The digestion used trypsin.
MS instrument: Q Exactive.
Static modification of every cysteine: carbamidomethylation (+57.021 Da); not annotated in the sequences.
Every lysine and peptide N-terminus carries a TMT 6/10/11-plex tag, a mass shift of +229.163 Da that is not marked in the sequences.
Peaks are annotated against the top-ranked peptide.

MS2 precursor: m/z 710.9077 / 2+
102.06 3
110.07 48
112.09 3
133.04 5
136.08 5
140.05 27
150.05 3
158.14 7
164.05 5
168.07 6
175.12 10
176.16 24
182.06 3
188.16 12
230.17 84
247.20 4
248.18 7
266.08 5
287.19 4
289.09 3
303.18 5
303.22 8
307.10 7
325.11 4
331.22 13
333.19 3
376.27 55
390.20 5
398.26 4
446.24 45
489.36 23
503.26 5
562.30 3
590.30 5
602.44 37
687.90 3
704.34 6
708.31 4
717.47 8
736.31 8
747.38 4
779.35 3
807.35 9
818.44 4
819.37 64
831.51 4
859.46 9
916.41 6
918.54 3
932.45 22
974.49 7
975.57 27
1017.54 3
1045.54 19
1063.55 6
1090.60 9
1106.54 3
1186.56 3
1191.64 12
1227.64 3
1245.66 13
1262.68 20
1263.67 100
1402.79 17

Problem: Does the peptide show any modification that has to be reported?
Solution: None.

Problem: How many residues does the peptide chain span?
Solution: It contains 9 residues.

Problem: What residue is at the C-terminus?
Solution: The residue is lysine (K).

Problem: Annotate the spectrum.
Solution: 376.27 -> y1; 489.36 -> y2; 602.44 -> y3; 717.47 -> y4; 831.51 -> y5; 918.54 -> y6; 975.57 -> y7; 1090.60 -> y8; 331.22 -> b1; 446.24 -> b2; 503.26 -> b3; 590.30 -> b4; 704.34 -> b5; 819.37 -> b6; 932.45 -> b7; 1045.54 -> b8; 303.22 -> a1; 562.30 -> a4; 1017.54 -> a8; 230.17 -> tag ion

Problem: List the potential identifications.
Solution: TDGSNDILK (confidence 99%)

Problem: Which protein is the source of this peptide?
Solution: EGF-like domain-containing protein (NEMVEDRAFT_v1g244965, A7SFS3), residues 76 to 84.

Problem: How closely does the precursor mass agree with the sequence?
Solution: Computed m/z 710.9060, giving +2.4 ppm error.